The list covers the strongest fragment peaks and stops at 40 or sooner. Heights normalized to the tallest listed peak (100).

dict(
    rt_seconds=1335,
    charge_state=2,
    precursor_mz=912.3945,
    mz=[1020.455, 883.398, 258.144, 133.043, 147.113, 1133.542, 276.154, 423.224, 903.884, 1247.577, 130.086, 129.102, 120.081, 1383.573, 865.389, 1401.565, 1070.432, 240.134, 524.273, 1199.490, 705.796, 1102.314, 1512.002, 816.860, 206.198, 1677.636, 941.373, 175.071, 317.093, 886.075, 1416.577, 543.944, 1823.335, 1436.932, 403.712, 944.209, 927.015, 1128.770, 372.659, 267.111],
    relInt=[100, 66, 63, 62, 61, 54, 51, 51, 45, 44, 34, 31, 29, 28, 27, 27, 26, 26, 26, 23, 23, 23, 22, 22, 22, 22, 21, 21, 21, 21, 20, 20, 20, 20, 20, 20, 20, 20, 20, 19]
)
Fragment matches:
mz,ion
147.113,y1 +K
276.154,y2 +E
423.224,y3 +F
524.273,y4 +T
883.398,y7 +EET
1020.455,y8 +H
1133.542,y9 +L
1247.577,y10 +N
175.071,b2 +SS
941.373,b8
1070.432,b9 +E
1199.490,b10 +E
1401.565,b12 +TT
129.102,y1-H2O
130.086,y1-NH3
258.144,y2-H2O
865.389,y7-H2O
816.860,y13-NH3++
317.093,b3-H2O
1383.573,b12-H2O
903.884,precursor-NH3++
120.081,imm F
133.043,imm C(cam)
Likeliest peptide: SSC(cam)NQNLHEETTFEK - 99%
Error: -2.6 ppm
Precursor neutral mass: 1822.774 Da

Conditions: Recorded for this sample: run type: standard. The peptide ions were fragmented by HCD. The peptides are synthetic standards.